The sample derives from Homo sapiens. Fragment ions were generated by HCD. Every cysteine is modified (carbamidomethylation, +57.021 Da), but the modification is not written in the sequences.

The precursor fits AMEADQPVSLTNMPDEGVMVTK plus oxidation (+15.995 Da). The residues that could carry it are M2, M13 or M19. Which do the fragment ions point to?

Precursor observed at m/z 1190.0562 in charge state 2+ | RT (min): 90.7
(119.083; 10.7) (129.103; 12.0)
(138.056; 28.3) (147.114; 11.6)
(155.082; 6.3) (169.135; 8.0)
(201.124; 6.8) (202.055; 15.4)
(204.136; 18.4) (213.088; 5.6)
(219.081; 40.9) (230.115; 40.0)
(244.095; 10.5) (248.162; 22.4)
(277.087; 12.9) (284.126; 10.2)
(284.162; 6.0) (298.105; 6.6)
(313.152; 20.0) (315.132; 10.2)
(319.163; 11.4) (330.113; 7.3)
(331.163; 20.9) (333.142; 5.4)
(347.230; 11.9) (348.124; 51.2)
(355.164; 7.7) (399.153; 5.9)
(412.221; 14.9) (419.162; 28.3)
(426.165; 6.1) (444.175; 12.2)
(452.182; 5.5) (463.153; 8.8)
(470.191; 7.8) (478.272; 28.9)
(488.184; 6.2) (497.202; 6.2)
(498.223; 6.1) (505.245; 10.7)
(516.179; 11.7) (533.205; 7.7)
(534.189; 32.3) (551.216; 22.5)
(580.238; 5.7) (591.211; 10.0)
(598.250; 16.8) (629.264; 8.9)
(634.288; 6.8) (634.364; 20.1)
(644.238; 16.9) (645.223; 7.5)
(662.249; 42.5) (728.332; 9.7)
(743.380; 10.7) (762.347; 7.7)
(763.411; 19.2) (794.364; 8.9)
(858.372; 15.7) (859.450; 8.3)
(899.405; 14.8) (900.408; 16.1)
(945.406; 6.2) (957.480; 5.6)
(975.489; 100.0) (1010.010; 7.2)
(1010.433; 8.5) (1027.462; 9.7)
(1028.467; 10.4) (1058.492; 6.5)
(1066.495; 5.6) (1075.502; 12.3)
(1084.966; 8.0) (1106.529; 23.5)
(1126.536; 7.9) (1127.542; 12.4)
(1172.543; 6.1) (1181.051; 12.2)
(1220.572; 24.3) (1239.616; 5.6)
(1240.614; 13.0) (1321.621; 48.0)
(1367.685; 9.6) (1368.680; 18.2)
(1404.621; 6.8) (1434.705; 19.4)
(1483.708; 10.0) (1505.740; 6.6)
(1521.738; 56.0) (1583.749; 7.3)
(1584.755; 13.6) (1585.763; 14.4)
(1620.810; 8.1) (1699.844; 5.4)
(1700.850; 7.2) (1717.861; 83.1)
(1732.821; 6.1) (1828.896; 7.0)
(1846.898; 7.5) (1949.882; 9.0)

M2, not M13, is consistent with b3 at 348.124, y14 at 1521.738 and y16 at 1717.861. Take y9 at 975.489, y14 at 1521.738 and y16 at 1717.861: this evidence fits M2 and not M19. The peptide is AM(ox)EADQPVSLTNMPDEGVMVTK, with the modification on M2.

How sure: almost certain
Explained peaks:
129.103 → y1-H2O
147.114 → y1
155.082 → b2-CH4SO
201.124 → internal SL
213.088 → internal PD
219.081 → b2
244.095 → internal DQ
248.162 → y2
277.087 → internal M(ox)E
284.126 → b3-CH4SO
284.162 → internal PVS
315.132 → internal ADQ
330.113 → b3-H2O
347.230 → y3
348.124 → b3
355.164 → b4-CH4SO
399.153 → internal PDEG
412.221 → internal QPVS
419.162 → b4
444.175 → internal EADQ
463.153 → internal M(ox)EAD
470.191 → b5-CH4SO
478.272 → y4
498.223 → internal PDEGV
516.179 → b5-H2O
534.189 → b5
598.250 → b6-CH4SO
629.264 → internal PDEGVM
634.364 → y6
644.238 → b6-H2O
645.223 → b6-NH3
662.249 → b6
763.411 → y7
858.372 → b8
945.406 → b9
957.480 → y9-H2O
975.489 → y9
1058.492 → b10
1106.529 → y10
1181.051 → prec-H2O++
1220.572 → y11
1321.621 → y12
1404.621 → b13
1434.705 → y13
1521.738 → y14
1620.810 → y15
1699.844 → y16-H2O
1700.850 → y16-H2O iso1
1717.861 → y16
1828.896 → y17-NH3